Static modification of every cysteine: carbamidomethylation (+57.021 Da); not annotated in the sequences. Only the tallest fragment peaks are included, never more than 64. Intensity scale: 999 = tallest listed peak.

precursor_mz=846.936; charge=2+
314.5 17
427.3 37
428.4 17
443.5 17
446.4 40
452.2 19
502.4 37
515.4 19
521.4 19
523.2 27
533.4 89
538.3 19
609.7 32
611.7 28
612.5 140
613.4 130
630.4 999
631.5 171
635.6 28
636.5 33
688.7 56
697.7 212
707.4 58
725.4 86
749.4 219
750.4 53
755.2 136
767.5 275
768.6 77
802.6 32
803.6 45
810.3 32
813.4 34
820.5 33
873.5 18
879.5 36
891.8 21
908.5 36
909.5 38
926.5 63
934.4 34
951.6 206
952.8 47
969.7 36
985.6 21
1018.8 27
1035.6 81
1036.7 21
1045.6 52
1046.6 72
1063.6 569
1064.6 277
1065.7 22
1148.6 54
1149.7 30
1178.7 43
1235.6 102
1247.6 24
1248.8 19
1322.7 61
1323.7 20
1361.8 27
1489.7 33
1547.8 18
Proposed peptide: LADASGNLLAHPSNQGK
Estimated confidence: confident
Also possible: -
Modified residues: none; Elemental formula: C71H117N23O25; Taxon: Bacillus subtilis; Precursor neutral mass: 1691.857 Da; Cleavage: one end was not made by the enzyme; Stretches of unproven order: L1-A2, L9-A10, G16-K17
Fragment assignments:
  630.4 y6+
  1063.6 b11+
  1064.6 y10+
  767.5 y7+
  749.4 y7-H2O+
  697.7 y14++
  951.6 y9+
  631.5 y6+ isotope
  612.5 y6-H2O+ or b7-NH3+
  755.2 y15++
  1235.6 y12+
  533.4 y5+
  725.4 b8-NH3+
  1035.6 a11+
  768.6 y7+ isotope
  926.5 b10+
  1322.7 y13+
  1045.6 b11-H2O+
  1178.7 y11+
  446.4 y4+
  909.5 b10-NH3+
  908.5 b10-H2O+
  934.4 y9-NH3+
  1489.7 b15+
  820.5 y8-H2O+
  1361.8 b14+
  1247.6 b13+
  1065.7 y10+ isotope
  1323.7 y13+ isotope
  1248.8 b13+ isotope

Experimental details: This one is from Bacillus subtilis subsp. subtilis str. 168. Enzymatic digestion was performed using trypsin. The measurements were made on Q Exactive Plus. Fragment masses are of low resolution, good to about 0.5 m/z.